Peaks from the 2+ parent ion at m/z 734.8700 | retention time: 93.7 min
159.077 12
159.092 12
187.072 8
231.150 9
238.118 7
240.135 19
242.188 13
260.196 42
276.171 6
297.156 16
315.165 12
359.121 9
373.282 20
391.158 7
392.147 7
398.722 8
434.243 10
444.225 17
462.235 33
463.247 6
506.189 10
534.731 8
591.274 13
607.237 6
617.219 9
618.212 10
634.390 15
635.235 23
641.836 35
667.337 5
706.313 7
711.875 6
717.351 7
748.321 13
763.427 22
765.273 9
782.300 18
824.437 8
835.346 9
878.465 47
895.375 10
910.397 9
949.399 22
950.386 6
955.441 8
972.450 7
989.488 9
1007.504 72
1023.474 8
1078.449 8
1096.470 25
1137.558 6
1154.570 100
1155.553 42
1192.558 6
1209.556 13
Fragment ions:
- 260.196: y(2)+
- 373.282: y(3)+
- 634.390: y(5)+
- 763.427: y(6)+
- 878.465: y(7)+
- 1007.504: y(8)+
- 1154.570: y(9)+
- 641.836: y(10)++
- 187.072: b(2)+
- 315.165: b(3)+
- 462.235: b(4)+
- 591.274: b(5)+
- 706.313: b(6)+
- 835.346: b(7)+
- 949.399: b(8)+
- 1096.470: b(9)+
- 1209.556: b(10)+
- 242.188: y(2)-H2O+
- 989.488: y(8)-H2O+
- 1137.558: y(9)-NH3+
- 297.156: b(3)-H2O+
- 444.225: b(4)-H2O+
- 1078.449: b(9)-H2O+
- 159.077: a(2)+
- 434.243: a(4)+
- 276.171: internal KF
- 359.121: internal DEN
- 391.158: internal ENF
- 392.147: internal FED
- 506.189: internal DENF
Sequence: GEKFEDENFILK, probability 99%
PTMs: none; Chemical formula: C67H101N15O22; Monoisotopic mass: 1467.7246 Da; Explained intensity: 69%; Termini: one end was not made by the enzyme

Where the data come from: This sample is of Mus musculus origin. Digestion: trypsin. The peptide ions were fragmented by HCD; the mass spectrometer was Orbitrap Exploris 480.